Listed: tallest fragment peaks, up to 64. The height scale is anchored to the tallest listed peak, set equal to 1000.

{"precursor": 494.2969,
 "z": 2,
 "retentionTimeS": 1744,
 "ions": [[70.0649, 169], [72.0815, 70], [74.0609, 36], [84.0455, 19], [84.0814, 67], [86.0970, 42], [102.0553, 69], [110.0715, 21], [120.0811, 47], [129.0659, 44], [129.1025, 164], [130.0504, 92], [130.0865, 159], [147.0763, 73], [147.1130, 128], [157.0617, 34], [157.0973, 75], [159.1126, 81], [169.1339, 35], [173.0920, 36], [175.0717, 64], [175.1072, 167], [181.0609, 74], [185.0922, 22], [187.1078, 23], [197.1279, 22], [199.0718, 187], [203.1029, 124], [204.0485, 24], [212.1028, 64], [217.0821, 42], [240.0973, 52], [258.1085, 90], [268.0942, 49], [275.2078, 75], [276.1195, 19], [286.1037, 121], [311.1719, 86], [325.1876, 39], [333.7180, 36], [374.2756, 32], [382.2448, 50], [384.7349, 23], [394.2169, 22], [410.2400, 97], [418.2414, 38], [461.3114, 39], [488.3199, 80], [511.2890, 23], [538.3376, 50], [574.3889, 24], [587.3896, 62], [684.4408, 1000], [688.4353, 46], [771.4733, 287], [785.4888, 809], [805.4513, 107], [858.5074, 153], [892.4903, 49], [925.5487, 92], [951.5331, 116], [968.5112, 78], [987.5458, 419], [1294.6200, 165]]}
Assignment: TTPNISVKK - 99%
Elemental formula: C43H78N12O14
Calculated monoisotopic mass: 986.5760 Da
Intensity explained: 34%
Bonds covered: 7 of 8
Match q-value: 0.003
From protein: ETS-related transcription factor Elf-1 (ELF1, P32519)
Residues: 190-198
Organism: Homo sapiens
Assignments:
147.1130: y(1)
275.2078: y(2)
374.2756: y(3)
461.3114: y(4)
574.3889: y(5)
688.4353: y(6)
785.4888: y(7)
203.1029: b(2)
129.1025: y(1)-H2O
130.0865: y(1)-NH3
384.7349: y(7)-NH3 2+
185.0922: b(2)-H2O
74.0609: a(1)
175.1072: a(2)
325.1876: internal-PNI
511.2890: internal-PNISV
70.0649: imm(P)
72.0815: imm(V)
84.0814: imm(K-NH3)
86.0970: imm(L/I)

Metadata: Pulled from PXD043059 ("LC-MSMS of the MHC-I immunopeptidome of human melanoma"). The specimen is from Homo sapiens. Experimental condition: extract: MHC class I immunoprecipitated peptides. Digestion enzyme: none used. The instrument was orbitrap.